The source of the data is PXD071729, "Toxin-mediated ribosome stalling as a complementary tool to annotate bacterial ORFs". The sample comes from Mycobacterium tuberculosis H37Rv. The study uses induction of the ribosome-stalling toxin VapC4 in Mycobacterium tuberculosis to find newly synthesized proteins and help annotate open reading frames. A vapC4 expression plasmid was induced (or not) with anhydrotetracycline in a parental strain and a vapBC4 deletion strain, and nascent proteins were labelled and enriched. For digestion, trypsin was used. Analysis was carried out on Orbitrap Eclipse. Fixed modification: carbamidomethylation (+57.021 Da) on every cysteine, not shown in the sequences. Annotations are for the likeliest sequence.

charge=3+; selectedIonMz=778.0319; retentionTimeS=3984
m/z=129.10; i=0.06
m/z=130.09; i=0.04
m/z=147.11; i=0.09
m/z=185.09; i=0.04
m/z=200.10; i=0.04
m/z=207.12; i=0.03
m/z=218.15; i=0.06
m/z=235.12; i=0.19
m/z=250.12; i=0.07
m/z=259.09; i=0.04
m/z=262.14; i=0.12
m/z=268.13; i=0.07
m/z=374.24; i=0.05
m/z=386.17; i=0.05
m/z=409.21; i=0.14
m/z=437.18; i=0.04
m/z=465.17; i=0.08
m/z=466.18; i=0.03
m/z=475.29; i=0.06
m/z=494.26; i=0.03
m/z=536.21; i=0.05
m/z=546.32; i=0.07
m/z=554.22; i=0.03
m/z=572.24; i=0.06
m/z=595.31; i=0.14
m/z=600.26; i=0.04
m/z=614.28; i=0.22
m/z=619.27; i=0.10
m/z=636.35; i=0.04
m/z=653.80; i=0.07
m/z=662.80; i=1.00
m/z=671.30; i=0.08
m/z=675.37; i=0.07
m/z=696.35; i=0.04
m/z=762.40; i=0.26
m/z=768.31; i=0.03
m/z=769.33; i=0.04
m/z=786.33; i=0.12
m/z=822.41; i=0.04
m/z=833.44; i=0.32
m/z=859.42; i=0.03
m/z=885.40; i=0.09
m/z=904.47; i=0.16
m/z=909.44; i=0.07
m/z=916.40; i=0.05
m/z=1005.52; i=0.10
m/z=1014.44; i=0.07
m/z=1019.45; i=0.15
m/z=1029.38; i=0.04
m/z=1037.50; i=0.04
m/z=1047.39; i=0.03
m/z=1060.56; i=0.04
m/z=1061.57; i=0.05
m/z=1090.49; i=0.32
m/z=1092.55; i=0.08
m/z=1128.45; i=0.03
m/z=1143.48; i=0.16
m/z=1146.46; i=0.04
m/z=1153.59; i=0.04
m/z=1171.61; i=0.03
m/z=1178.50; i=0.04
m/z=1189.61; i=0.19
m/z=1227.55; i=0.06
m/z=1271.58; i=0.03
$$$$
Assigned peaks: [(129.10, "y1-H2O"), (130.09, "y1-NH3"), (147.11, "y1"), (185.09, "internal PS"), (200.10, "b3"), (218.15, "y2"), (259.09, "internal EE"), (374.24, "y4"), (386.17, "b5"), (475.29, "y5"), (494.26, "y11-H2O²⁺"), (546.32, "y6"), (554.22, "b7-H2O"), (572.24, "b7"), (595.31, "y13²⁺"), (671.30, "b8"), (675.37, "y7"), (762.40, "y8"), (768.31, "b9-H2O"), (786.33, "b9"), (833.44, "y9"), (885.40, "b10"), (904.47, "y10"), (1005.52, "y11"), (1014.44, "b11"), (1092.55, "y12"), (1143.48, "b12"), (1171.61, "y13-H2O"), (1189.61, "y13")]
Putative IDs:
  AAGADADVDVEEPSTAASEATGVAK [99%]
Modifications: none
Calculated mass: 2331.0714 Da
Precursor error: +1.1 ppm
Matched intensity: 43%
Bonds covered: 19 of 24
Taxon: Mycobacterium tuberculosis
Neutral mass: 2331.074 Da
Likely also present: DDPHACYSTVFDK, charge 2, m/z 777.83; its peaks: y2 262.14, y3 409.21, b4 465.17, b5 536.21, y6 696.35, y7 859.42, y8 1019.45, b9 1047.39, y9 1090.49, b10 1146.46, y10 1227.55